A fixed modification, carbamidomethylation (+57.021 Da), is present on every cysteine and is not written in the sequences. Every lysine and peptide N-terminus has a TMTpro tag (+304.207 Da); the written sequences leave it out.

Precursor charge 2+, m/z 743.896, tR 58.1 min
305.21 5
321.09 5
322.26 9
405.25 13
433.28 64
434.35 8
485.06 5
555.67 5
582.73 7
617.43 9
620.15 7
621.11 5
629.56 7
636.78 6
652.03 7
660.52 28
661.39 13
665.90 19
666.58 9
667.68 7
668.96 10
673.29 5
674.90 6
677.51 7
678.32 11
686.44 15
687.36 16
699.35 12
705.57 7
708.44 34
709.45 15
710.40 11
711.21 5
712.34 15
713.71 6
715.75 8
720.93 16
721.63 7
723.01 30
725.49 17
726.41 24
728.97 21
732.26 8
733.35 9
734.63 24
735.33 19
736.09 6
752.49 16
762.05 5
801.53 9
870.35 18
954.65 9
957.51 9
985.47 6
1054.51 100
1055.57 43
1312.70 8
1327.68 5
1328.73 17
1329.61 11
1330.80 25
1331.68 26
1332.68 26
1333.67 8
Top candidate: QPSPSPSPTER
Estimated probability: 99%
Other possibilities: none
Modifications: only the fixed ones
Calculated monoisotopic mass: 1485.7748 Da
Source protein: Protein PML (PML, P29590)
Protein positions: 34-44
Fragment matches: {"870.35": "y8", "957.51": "y9", "1054.51": "y10", "433.28": "b1", "617.43": "b3", "801.53": "b5", "985.47": "b7", "1312.70": "b10", "405.25": "y3 or a1", "686.44": "y6 or a4", "434.35": "b1 iso1", "1055.57": "y10 iso1"}

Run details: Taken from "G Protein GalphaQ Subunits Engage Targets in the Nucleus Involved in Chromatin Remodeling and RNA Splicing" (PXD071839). The sample analysed here came from Homo sapiens. Recorded for this sample: strain: HEK293A; material: cells; extract: streptavidin pulldown of biotinylated proteins; multiplexed conditions: Galphaq(Q209L)-TurboID, Galphaq(wild type)-TurboID, TurboID-CaaX control. Proteins were subjected to digestion with trypsin. The mass spectrometer used was Orbitrap Fusion, with CID as the fragmentation method. Expect fragment mass errors of up to 0.5 m/z.